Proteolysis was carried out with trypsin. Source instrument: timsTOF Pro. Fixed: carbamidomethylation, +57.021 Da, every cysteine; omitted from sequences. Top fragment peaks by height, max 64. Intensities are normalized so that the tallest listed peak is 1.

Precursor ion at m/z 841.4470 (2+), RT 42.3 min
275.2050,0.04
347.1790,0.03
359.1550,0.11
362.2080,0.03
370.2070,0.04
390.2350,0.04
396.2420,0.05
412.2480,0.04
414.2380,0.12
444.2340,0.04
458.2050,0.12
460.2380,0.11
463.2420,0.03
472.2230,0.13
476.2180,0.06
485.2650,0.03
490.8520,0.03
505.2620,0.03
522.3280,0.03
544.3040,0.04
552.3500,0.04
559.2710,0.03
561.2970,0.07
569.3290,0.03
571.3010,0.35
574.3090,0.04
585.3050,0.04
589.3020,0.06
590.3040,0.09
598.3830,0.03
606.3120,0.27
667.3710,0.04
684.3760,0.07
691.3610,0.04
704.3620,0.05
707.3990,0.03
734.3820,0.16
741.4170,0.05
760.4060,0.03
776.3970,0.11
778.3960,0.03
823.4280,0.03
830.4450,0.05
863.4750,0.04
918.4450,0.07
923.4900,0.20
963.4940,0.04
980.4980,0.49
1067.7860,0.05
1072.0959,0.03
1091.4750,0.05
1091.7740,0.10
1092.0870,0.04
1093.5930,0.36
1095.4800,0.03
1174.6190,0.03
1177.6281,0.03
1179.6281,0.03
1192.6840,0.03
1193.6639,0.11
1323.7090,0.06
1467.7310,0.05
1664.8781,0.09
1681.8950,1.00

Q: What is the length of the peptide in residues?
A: The peptide has 16 residues.

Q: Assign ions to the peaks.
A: y2 (275.2050), int DDK (359.1550), y3 (390.2350), b5-H2O (472.2230), y4 (505.2620), b6-H2O (571.3010), b6 (589.3020), y5 (606.3120), b7-H2O (684.3760), y14(2+) (734.3820), y8 (923.4900), y9-NH3 (963.4940), y9 (980.4980), y10 (1093.5930), b12 (1177.6281), y12 (1323.7090), y14 (1467.7310), parent (1681.8950)

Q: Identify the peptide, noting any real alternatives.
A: TISGMVLGFAVTDDKK (prob. 99%)

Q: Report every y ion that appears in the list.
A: y2, y3, y4, y5, y8, y9, y10, y12 and y14.

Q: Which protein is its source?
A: PKD-like domain-containing protein (SAMN05444388_101533, A0A1M5GRZ9), residues 279 to 294; it is shared, with other genes numbering 1.

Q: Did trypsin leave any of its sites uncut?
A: Yes, 1; the enzyme did not cut after K15.

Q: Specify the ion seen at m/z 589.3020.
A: Identity of m/z 589.3020: b6 - the first 6 residues (TISGMV), charge 1+.